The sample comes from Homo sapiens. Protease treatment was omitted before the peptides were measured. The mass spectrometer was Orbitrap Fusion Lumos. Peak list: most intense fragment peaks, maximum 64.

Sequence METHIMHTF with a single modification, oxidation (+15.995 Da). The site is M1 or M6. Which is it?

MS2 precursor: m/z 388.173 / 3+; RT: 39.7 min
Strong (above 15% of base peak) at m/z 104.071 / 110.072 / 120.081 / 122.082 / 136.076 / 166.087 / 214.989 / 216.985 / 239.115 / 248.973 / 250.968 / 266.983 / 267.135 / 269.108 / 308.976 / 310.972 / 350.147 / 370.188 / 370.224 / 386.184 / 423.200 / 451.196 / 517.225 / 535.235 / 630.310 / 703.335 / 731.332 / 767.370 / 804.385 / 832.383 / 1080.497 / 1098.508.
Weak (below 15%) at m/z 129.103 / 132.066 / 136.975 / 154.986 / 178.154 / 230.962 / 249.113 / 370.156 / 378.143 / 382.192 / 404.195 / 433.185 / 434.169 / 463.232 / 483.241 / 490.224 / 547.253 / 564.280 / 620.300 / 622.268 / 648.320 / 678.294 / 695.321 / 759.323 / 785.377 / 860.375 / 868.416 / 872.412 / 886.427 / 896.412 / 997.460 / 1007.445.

With the modification on M1 there is a fit to y4 at 535.235, y6 at 785.377 and y7 at 886.427; with it on M6 there is not. The modification is located at M1, i.e. M(ox)ETHIMHTF.

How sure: high
Interpreted peaks: 110.072 -> imm(H), 120.081 -> imm(F), 832.383 -> b7-CH4SO, 166.087 -> y1, 267.135 -> y2, 451.196 -> b4-CH4SO, 517.225 -> y4-H2O, 767.370 -> y6-H2O, 386.184 -> y3-H2O, 535.235 -> y4, 630.310 -> y5-H2O, 695.321 -> b6-CH4SO, 404.195 -> y3, 382.192 -> internal-HIM, 886.427 -> y7, 785.377 -> y6, 564.280 -> b5-CH4SO, 868.416 -> y7-H2O, 648.320 -> y5, 997.460 -> y8-H2O, 483.241 -> internal-THIM, 370.156 -> internal-MHT, 759.323 -> b6